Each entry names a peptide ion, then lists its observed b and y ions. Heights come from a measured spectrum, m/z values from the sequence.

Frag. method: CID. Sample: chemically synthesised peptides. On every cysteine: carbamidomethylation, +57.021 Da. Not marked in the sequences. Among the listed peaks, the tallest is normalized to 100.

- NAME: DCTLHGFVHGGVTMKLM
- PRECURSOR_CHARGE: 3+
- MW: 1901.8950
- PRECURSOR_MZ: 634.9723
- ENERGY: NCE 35
Peak m/z,RA,annotation
196.122,1,y3++
263.142,13,y2
276.065,5,b2
312.166,1,y5++
314.131,1,b5++
377.113,6,b3
390.211,1,y7++
391.237,6,y3
416.176,1,b7++
487.252,18,y9++
490.197,4,b4
522.278,6,y4
534.240,28,b9++
562.751,13,b10++
591.261,27,b11++
610.320,6,y11++
623.326,27,y5
627.255,10,b5
638.831,1,y12++
640.796,8,b12++
684.277,6,b6
691.320,21,b13++
707.360,50,y13++
722.394,6,y6
756.840,34,b14++
763.902,25,y14++
779.415,9,y7
814.426,38,y15++
820.887,100,b15++
831.345,8,b7
836.437,30,y8
877.429,27,b16++
894.441,2,y16++
930.414,27,b8
973.496,4,y9
1067.473,3,b9
1072.564,1,y10
1124.494,1,b10
1181.516,1,b11
1219.633,1,y11
1276.654,1,y12
1280.584,2,b12
1381.632,1,b13
1512.672,1,b14
$$$$

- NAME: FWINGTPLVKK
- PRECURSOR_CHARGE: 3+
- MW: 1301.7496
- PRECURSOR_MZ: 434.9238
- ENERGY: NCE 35
Peak m/z,RA,annotation
147.113,4,y1
244.184,1,y4++
275.208,2,y2
292.710,27,y5++
334.155,40,b2
343.234,3,y6++
374.276,4,y3
428.766,12,y8++
447.239,3,b3
485.308,100,y9++
487.360,4,y4
561.282,4,b4
578.348,33,y10++
578.829,33,b10++
584.413,34,y5
618.303,4,b5
685.461,3,y6
719.351,3,b6
742.482,4,y7
816.404,1,b7
856.525,1,y8
929.488,1,b8
969.609,1,y9
1028.556,1,b9
$$$$

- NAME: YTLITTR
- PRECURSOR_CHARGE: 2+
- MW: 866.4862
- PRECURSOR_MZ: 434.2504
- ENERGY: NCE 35
Peak m/z,RA,annotation
175.119,2,y1
265.118,42,b2
276.167,4,y2
302.195,5,y5++
352.719,1,y6++
377.214,32,y3
378.202,11,b3
490.298,34,y4
491.286,19,b4
592.334,2,b5
603.382,100,y5
693.382,1,b6
704.430,6,y6
$$$$

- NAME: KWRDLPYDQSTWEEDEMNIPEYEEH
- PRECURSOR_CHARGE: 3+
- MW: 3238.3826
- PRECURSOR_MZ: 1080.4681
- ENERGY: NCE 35
Peak m/z,RA,annotation
315.182,1,b2
350.200,1,b5++
353.638,1,y5++
402.164,1,y6++
414.162,1,y3
471.283,2,b3
480.259,1,b7++
537.772,2,b8++
577.225,6,y4
581.248,1,y9++
586.310,8,b4
601.801,2,b9++
645.317,1,b10++
645.769,1,y10++
695.841,3,b11++
699.394,7,b5
703.282,1,y11++
706.268,3,y5
767.804,3,y12++
788.881,3,b12++
796.446,2,b6
803.321,96,y6
853.402,9,b13++
916.405,14,y7
917.923,19,b14++
925.365,2,y14++
959.510,8,b7
975.437,21,b15++
975.889,21,y15++
1019.405,2,y16++
1030.448,16,y8
1039.958,14,b16++
1074.537,4,b8
1083.434,1,y17++
1105.478,9,b17++
1161.488,10,y9
1162.500,25,b18++
1202.595,4,b9
1219.042,100,b19++
1222.479,2,y19++
1267.568,2,b20++
1271.005,5,y20++
1289.627,2,b10
1290.531,8,y10
1327.547,9,y21++
1332.090,8,b21++
1385.061,2,y22++
1390.675,7,b11
1405.558,6,y11
1413.621,8,b22++
1463.111,1,y23++
1478.143,5,b23++
1534.600,8,y12
1542.664,19,b24++
1556.151,1,y24++
1576.754,3,b12
1663.643,5,y13
1705.797,2,b13
1834.839,5,b14
1849.722,2,y14
1949.866,1,b15
1950.770,1,y15
$$$$